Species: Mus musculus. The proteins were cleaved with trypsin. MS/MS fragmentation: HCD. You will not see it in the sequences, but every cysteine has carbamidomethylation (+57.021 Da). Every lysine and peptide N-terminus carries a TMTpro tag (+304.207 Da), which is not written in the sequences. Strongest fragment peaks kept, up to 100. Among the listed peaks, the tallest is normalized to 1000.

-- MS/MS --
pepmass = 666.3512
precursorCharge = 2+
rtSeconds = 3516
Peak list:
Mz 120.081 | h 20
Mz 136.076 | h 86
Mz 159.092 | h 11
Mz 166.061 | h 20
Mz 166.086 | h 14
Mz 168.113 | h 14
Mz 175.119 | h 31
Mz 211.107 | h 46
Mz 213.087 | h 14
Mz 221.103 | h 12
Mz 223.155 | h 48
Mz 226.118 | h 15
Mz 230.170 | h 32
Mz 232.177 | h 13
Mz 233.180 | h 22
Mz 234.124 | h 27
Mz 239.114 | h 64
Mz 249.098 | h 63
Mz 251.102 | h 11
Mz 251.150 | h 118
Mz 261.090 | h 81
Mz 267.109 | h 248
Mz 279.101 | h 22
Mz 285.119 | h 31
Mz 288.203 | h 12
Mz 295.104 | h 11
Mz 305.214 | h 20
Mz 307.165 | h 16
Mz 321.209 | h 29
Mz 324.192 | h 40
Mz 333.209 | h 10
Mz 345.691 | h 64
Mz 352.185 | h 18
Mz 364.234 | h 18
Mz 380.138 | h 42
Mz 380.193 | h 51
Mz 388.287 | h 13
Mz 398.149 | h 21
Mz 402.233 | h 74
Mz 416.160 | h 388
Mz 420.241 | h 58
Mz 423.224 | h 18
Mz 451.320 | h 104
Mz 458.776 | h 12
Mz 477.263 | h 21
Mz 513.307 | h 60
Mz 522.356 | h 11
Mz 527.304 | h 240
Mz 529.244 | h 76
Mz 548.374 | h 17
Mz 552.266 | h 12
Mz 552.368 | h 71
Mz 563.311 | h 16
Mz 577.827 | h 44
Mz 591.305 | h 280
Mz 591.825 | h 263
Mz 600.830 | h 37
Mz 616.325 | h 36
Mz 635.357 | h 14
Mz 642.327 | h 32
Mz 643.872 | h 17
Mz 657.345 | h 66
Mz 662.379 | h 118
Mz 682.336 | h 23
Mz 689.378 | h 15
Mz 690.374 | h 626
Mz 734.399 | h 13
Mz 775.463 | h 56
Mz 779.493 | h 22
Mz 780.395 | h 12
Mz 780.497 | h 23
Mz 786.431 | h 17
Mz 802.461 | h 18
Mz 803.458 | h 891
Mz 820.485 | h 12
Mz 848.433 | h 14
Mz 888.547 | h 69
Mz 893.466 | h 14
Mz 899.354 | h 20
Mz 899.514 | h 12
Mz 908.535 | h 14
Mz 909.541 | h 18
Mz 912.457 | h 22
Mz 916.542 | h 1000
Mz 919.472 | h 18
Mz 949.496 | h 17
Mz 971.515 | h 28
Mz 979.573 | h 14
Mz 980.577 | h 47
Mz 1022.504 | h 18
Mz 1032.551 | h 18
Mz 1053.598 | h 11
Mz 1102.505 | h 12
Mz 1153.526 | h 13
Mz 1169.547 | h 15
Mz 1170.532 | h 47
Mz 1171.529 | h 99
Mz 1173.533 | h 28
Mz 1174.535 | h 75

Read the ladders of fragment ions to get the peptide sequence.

With m/z 666.3512 and charge 2+, the precursor has a neutral mass of 1330.688 Da.

y ladder (C-terminus first), start = water + proton (19.018):
y2 279.101: +260.083 = tentatively E + M, order unknown
y3 416.160: +137.059 = H
y4 529.244: +113.084 = L/I
y5 642.327: +113.083 = L/I
y 912.457: +270.130 = tentatively N + R, order unknown
Delta mass, final y ion to intact peptide (MH+): 419.24 = D with the terminal +304.21

b series, N-terminal end first, starting from the mass of a proton (1.007):
b1 420.241: +419.234 = D with the terminal +304.21
b2 477.263: +57.022 = G
b3 591.305: +114.042 = N
b4 690.374: +99.069 = V
b5 803.458: +113.084 = L/I
b6 916.542: +113.084 = L/I
b7 1053.598: +137.056 = H
Whole peptide (MH+, less water) minus the last b ion: 260.09 = tentatively E + M, order unknown

The steps fix DGNVLLH[260.083 Da], where a mass stands for residues that they leave open. L = Leu or Ile.

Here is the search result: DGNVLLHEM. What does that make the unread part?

260.083: EM, 260.083 by calculation
Its calculated mass is 1330.688 Da, and the precursor gives 1330.688.

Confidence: almost certain
Ions assigned: 279.101 [y2 +EM]; 416.160 [y3 +H]; 529.244 [y4 +L]; 642.327 [y5 +L]; 912.457 [y8 +GNV]; 420.241 [b1 +D]; 477.263 [b2 +G]; 591.305 [b3 +N]; 690.374 [b4 +V]; 803.458 [b5 +L]; 916.542 [b6 +L]; 1053.598 [b7 +H]; 527.304 [b7++]; 591.825 [b8++ +E]; 261.090 [y2-H2O]; 398.149 [y3-H2O]; 786.431 [b5-NH3]; 899.514 [b6-NH3]; 563.311 [a3]; 662.379 [a4]; 775.463 [a5]; 888.547 [a6]; 657.345 [p-H2O++]; 223.155 [internal LH-CO]; 239.114 [internal HE-CO]; 249.098 [internal HE-H2O]; 251.150 [internal LH]; 267.109 [internal HE]; 364.234 [internal LLH]; 380.193 [internal LHE]; 305.214 [tag ion]